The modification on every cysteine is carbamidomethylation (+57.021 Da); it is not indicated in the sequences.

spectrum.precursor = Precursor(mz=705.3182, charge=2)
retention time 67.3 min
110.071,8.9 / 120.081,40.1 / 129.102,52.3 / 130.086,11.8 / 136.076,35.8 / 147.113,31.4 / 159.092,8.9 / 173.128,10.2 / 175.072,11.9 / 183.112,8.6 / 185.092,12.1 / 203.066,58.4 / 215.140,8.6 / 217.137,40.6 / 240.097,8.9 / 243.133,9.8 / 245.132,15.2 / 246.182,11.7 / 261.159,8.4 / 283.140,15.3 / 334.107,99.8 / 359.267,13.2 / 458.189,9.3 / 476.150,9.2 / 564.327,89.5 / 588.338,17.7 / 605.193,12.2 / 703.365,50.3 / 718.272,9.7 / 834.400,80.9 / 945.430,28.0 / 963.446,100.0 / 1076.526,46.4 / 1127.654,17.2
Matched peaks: 147.113 = y1 +K, 246.182 = y2 +V, 359.267 = y3 +L, 588.338 = y5 +ND, 703.365 = y6 +D, 834.400 = y7 +M, 963.446 = y8 +E, 1076.526 = y9 +L, 203.066 = b2 +SD, 334.107 = b3 +M, 129.102 = y1-H2O, 130.086 = y1-NH3, 945.430 = y8-H2O, 175.072 = a2, 215.140 = int LE-CO, 217.137 = int ML-CO, 243.133 = int LE, 245.132 = int ML, 458.189 = int DNDL
Peptide call: SDMLEMDNDLVK, probability 99%
Modified residues: none
Molecular formula: C57H96N14O23S2
Theoretical neutral mass: 1408.6214 Da
Share of listed intensity explained: 70%
Bonds covered: 9 of 11
Taxon: Solanum lycopersicum
Residues whose order the peaks leave open: S1-D2, N8-D9

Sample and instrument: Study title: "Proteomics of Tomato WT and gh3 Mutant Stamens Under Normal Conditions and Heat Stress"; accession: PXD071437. The biological material was derived from Solanum lycopersicum. Sample conditions: strain: Micro-Tom; material: stamens from 10 mm floral buds. For digestion, trypsin was used. The experiment used Q Exactive as its mass spectrometer.